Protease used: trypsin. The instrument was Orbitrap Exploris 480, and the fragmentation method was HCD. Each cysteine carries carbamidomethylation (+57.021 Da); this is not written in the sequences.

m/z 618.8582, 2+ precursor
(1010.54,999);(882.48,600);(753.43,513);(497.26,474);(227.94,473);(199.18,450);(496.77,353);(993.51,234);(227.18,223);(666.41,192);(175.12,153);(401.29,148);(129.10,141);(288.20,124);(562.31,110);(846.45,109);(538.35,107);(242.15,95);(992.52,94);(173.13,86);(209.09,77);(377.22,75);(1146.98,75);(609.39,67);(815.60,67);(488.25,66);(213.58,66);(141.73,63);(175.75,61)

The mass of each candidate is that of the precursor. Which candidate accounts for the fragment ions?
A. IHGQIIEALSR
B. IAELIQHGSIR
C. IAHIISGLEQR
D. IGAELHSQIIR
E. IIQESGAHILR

E. Count the b and y ions that match: 2 for A, 3 for B, 2 for C, 7 for D and 12 for E.

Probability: 99%
Explained peaks: 175.12 is y1; 199.18 is a2; 227.18 is b2; 242.15 is int. IQ; 288.20 is y2; 377.22 is y7 2+; 401.29 is y3; 496.77 is y9-H2O 2+; 497.26 is y9-NH3 2+; 538.35 is y4; 562.31 is y10 2+; 609.39 is y5; 666.41 is y6; 753.43 is y7; 882.48 is y8; 992.52 is y9-H2O; 993.51 is y9-NH3; 1010.54 is y9